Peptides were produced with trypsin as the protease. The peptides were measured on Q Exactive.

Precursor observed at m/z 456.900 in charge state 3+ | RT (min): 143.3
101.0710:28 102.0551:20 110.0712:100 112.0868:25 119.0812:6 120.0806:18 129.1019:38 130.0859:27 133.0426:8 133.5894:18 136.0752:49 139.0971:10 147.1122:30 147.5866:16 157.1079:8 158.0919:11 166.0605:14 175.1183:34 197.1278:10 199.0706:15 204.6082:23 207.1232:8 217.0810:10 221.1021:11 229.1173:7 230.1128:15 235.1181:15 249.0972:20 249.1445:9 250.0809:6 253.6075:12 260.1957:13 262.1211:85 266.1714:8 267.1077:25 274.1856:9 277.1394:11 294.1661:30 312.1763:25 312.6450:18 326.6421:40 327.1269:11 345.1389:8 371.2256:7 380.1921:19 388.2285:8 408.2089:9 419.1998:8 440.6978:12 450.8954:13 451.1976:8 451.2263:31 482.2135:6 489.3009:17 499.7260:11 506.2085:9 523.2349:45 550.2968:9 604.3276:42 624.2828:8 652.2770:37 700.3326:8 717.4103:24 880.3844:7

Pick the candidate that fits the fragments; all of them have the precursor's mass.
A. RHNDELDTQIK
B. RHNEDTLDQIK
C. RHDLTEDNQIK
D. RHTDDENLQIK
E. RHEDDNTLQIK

The answer is RHNDELDTQIK, option A. Ion matches (b and y): 15 for A, 9 for B, 4 for C, 4 for D and 4 for E.

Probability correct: 0.99
Assigned peaks: y1 = 147.1122 | y2 = 260.1957 | y4 = 489.3009 | y5 = 604.3276 | y6 = 717.4103 | b2 = 294.1661 | b2^2 = 147.5866 | b3 = 408.2089 | b3^2 = 204.6082 | b4 = 523.2349 | b4^2 = 262.1211 | b5 = 652.2770 | b5^2 = 326.6421 | b7 = 880.3844 | b7^2 = 440.6978 | y1-H2O = 129.1019 | y1-NH3 = 130.0859 | y3-NH3 = 371.2256 | b2-NH3 = 277.1394 | b4-NH3 = 506.2085 | b4-NH3^2 = 253.6075 | b8-H2O^2 = 482.2135 | a2 = 266.1714 | a5 = 624.2828 | precursor-H2O^3 = 450.8954 | precursor-NH3^3 = 451.2263 | internal DT-H2O = 199.0706 | internal DT = 217.0810 | internal LD = 229.1173 | internal TQ = 230.1128 | internal DTQ-H2O = 327.1269 | internal DTQ = 345.1389 | imm. Q = 101.0710 | imm. E = 102.0551 | imm. H = 110.0712 | imm. R-NH3 = 112.0868